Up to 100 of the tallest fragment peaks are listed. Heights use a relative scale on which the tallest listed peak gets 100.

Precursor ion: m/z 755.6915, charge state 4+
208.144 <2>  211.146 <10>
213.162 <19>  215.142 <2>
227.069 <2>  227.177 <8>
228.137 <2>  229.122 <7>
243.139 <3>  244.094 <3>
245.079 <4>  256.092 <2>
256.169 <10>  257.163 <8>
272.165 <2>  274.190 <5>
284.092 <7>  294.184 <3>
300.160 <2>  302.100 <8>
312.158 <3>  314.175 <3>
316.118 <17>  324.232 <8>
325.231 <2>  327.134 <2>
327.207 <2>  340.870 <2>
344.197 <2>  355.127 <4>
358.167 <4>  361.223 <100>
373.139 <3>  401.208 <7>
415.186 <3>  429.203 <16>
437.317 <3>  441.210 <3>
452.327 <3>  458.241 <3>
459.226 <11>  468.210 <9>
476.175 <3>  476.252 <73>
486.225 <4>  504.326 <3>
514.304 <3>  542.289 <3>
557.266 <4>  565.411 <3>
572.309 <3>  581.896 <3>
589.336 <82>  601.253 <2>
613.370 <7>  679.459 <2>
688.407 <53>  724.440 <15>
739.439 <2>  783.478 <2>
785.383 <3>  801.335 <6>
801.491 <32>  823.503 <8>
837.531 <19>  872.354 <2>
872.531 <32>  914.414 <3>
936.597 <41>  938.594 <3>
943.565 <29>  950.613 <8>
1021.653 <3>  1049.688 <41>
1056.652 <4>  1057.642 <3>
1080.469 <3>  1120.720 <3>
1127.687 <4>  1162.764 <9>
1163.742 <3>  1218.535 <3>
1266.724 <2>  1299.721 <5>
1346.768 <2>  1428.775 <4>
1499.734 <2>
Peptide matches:
1. VLGTNKPLLIIAEDIEGDALAALVLN[Deamidated]SVR as its M+1 isotope (99%)
PTMs: deamidation on N26
Elemental formula: C135H232N34O43
Monoisotopic mass: 3017.7013 Da
Matched intensity: 83%
Backbone bonds with an ion: 18 of 28
Neutral mass: 3018.737 Da (M+1 peak)
Order not shown by the fragments: V1-L2, G3-K6, P7-L8, A12-D14, E16-D18, V28-R29
Peak labels:
- 211.146: int. PL
- 213.162: b2
- 215.142: int. IE-CO
- 227.069: int. ED-H2O
- 227.177: int. LL
- 229.122: int. DI
- 243.139: int. IE
- 244.094: int. GDA
- 245.079: int. ED
- 256.169: int. ALA
- 257.163: y2-NH3
- 272.165: int. LGT
- 274.190: y2
- 284.092: int. EGD-H2O
- 300.160: int. IEG
- 302.100: int. EGD
- 314.175: int. IAE
- 316.118: int. AED
- 324.232: int. PLL
- 325.231: int. PLL iso1
- 327.207: int. ALAA
- 344.197: y3-NH3
- 358.167: int. EDI
- 361.223: y3
- 373.139: int. EGDA
- 415.186: int. DIEG
- 429.203: int. IAED
- 437.317: int. PLLI
- 452.327: int. KPLL
- 458.241: y4-H2O
- 459.226: y4-NH3
- 476.252: y4
- 572.309: y5-NH3
- 581.896: b11^2+
- 589.336: y5
- 613.370: b6
- 688.407: y6
- 739.439: b14^2+
- 783.478: y7-H2O
- 801.491: y7
- 823.503: b8
- 872.531: y8
- 936.597: b9
- 943.565: y9
- 1049.688: b10
- 1056.652: y10
- 1057.642: y10 iso1
- 1127.687: y11
- 1162.764: b11
- 1428.775: y14

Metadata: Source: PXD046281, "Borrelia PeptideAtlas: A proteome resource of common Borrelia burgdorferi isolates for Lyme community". The sample material stems from Borreliella burgdorferi. Sample conditions: strain: B31; time: stationary phase; method: Q Exactive.